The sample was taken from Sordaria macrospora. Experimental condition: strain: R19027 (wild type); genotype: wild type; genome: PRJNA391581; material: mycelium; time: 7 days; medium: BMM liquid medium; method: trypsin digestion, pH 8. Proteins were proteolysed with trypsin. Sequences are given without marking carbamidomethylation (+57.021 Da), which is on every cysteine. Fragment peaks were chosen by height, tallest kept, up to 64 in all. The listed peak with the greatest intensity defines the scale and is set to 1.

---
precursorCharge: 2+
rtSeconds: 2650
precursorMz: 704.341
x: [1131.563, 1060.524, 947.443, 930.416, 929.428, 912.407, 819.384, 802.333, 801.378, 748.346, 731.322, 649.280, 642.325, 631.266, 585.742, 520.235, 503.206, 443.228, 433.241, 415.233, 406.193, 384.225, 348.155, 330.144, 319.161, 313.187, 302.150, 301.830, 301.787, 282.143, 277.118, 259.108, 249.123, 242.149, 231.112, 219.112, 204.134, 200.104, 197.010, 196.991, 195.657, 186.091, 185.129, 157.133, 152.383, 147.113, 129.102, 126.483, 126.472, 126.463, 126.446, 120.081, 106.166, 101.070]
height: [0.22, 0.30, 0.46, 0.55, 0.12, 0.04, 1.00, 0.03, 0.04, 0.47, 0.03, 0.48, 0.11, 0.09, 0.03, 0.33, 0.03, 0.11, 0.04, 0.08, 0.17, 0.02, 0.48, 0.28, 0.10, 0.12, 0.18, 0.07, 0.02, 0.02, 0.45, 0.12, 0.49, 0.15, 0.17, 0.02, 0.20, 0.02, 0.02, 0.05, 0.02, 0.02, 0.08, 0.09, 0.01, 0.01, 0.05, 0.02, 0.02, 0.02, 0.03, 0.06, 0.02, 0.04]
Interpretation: EFALQAVENSDGK
Assignment confidence: confident, 99%
Mods: none; Calculated monoisotopic mass: 1406.6678 Da; Bonds covered: 11 of 12; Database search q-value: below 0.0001; Taxon: Sordaria macrospora; Precursor neutral mass: 1406.667 Da
Ions assigned: 101.070 = imm Q, 120.081 = imm F, 129.102 = y1-H2O, 147.113 = y1, 157.133 = AL-CO internal, 185.129 = AL internal, 200.104 = QA internal, 204.134 = y2, 219.112 = FA internal, 242.149 = LQ internal, 249.123 = a2, 259.108 = b2-H2O, 277.118 = b2, 313.187 = ALQ internal, 319.161 = y3, 330.144 = b3-H2O, 348.155 = b3, 384.225 = ALQA internal, 406.193 = y4, 443.228 = b4-H2O, 503.206 = y5-NH3, 520.235 = y5, 631.266 = y6-H2O, 642.325 = b6-H2O, 649.280 = y6, 731.322 = y7-NH3, 748.346 = y7, 801.378 = y8-H2O, 819.384 = y8, 929.428 = y9-H2O, 930.416 = y9-NH3, 947.443 = y9, 1060.524 = y10, 1131.563 = y11